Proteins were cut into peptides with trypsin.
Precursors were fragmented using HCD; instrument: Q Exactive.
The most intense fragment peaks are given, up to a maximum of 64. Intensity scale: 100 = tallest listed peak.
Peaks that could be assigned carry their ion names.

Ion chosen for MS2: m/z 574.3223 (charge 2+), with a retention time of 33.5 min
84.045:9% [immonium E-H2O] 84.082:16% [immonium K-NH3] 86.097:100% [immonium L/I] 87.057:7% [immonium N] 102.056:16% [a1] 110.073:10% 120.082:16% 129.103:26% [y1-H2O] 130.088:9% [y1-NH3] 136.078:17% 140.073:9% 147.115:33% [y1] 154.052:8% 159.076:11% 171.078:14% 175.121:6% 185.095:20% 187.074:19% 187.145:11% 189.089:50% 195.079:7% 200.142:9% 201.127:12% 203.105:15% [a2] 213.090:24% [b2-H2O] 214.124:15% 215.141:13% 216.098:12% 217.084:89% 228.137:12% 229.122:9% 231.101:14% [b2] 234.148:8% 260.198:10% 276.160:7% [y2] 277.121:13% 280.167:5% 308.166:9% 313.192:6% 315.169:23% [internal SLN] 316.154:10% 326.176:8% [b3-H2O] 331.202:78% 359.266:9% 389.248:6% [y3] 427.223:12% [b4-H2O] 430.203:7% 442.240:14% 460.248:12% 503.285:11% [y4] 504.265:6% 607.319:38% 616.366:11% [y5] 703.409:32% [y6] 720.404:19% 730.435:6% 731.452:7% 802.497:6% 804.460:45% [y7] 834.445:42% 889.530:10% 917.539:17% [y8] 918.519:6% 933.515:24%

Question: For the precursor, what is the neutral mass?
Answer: 1146.630 Da, calculated as (m/z − 1.00728) × 2.

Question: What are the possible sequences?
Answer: ETLTSLNLEK 0.99